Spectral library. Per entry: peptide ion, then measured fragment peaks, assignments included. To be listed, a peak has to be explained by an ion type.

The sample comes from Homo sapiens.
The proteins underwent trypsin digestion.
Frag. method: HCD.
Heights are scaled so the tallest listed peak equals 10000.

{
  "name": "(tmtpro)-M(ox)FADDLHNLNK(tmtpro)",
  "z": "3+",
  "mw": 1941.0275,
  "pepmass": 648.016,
  "mz": [120.080, 223.155, 251.150, 252.109, 302.098, 305.213, 365.193, 449.166, 451.319, 452.249, 456.763, 465.277, 480.219, 513.306, 521.819, 535.319, 548.336, 565.361, 575.778, 599.316, 606.356, 626.683, 632.800, 642.335, 670.356, 678.445, 689.341, 721.380, 745.897, 775.462, 785.380, 792.487, 836.408, 900.407, 929.548, 949.492, 985.498, 1013.490, 1086.552],
  "height": [1929, 566, 1632, 2403, 401, 3606, 1090, 315, 4901, 1318, 1078, 1861, 367, 322, 1080, 962, 559, 6695, 1654, 1493, 742, 2507, 2312, 677, 407, 5420, 416, 1746, 393, 1268, 582, 6986, 10000, 7184, 879, 4928, 405, 5157, 316],
  "assignment": ["imm(F)", "internal-LH-CO", "internal-LH", "internal-HN", "internal-ADD", "cleaved tag", "internal-LHN", "internal-FADD", "y1", "b1", "y5-NH3^2+", "y5^2+", "internal-DLHN", "y6-NH3^2+", "y6^2+", "b2-CH4SO", "y2-NH3", "y2", "b7^2+", "b2", "b3-CH4SO", "p-CH4SO^3+", "b8^2+", "p-NH3^3+", "b3", "y3", "b9^2+", "b4-CH4SO", "y10^2+", "y4-NH3", "b4", "y4", "b5-CH4SO", "b5", "y5", "b6-CH4SO", "a6", "b6", "b7-CH4SO"]
}
Confidence in the match: 99%